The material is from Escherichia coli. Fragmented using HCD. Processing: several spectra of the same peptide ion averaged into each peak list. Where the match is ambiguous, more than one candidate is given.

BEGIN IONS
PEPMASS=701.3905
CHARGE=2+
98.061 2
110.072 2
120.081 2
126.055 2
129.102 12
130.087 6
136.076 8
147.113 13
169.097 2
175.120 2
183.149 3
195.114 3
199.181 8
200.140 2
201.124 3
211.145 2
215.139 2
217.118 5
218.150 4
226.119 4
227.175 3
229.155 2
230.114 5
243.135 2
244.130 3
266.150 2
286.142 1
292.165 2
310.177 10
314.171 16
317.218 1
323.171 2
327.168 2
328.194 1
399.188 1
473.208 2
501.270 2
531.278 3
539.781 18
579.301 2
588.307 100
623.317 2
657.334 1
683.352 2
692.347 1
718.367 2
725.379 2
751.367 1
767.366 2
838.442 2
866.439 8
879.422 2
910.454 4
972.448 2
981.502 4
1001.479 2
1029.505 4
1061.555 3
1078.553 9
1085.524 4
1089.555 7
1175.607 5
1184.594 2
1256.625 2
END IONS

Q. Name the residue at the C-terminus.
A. The residue is lysine (K).

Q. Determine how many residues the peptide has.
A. Number of residues: 14.

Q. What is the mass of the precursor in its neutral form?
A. Neutral mass: 1400.766 Da; formula: (m/z − 1.00728) × 2.

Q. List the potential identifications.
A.
- LLPPAGQTASGVYK | 99%

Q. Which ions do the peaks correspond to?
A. 588.307 is y12^2, 539.781 is y11^2, 147.113 is y1, 129.102 is y1-18, 310.177 is y2, 1078.553 is y11, 136.076 is imm(Y), 199.181 is a2, 130.087 is y1-17, 1175.607 is y12, 230.114 is QT internal, 981.502 is y10, 226.119 is PAG internal, 227.175 is b2, 244.130 is SGV internal, 183.149 is LP-28 internal, 195.114 is PP internal, 211.145 is LP internal, 169.097 is PA internal, 579.301 is y12-18^2, 725.379 is y7, 266.150 is PPA internal, 292.165 is y2-18, 323.171 is PPAG internal

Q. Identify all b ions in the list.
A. b2.

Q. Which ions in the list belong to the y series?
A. y1, y2, y7, y10, y11 and y12.